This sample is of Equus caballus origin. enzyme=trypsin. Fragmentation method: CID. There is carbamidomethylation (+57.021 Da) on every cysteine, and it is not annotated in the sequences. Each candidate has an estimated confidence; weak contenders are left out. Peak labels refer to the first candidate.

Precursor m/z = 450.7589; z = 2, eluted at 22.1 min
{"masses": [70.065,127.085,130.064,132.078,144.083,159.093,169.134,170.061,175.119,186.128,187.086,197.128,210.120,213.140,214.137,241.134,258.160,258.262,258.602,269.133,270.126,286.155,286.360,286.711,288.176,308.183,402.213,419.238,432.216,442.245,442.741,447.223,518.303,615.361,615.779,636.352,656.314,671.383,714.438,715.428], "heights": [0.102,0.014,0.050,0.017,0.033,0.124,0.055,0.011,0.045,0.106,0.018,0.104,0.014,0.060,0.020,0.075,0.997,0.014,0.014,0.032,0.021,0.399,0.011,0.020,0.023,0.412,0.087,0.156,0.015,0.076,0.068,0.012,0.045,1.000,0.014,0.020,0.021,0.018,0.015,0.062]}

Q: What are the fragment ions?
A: 175.119 (y1 +R) | 419.238 (y3 +PF) | 518.303 (y4 +V) | 615.361 (y5 +P) | 308.183 (y5++) | 714.438 (y6 +V) | 286.155 (b2 +WV) | 402.213 (y3-NH3) | 258.160 (a2) | 442.245 (precursor-NH3++) | 169.134 (int VP-CO) | 197.128 (int VP) | 70.065 (P immonium) | 159.093 (W immonium)

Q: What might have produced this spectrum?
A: WVPVPFR
ID confidence: confident

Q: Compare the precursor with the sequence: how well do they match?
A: With a calculated m/z of 450.7582, the error comes to +1.7 ppm.

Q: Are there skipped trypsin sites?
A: No missed cleavages.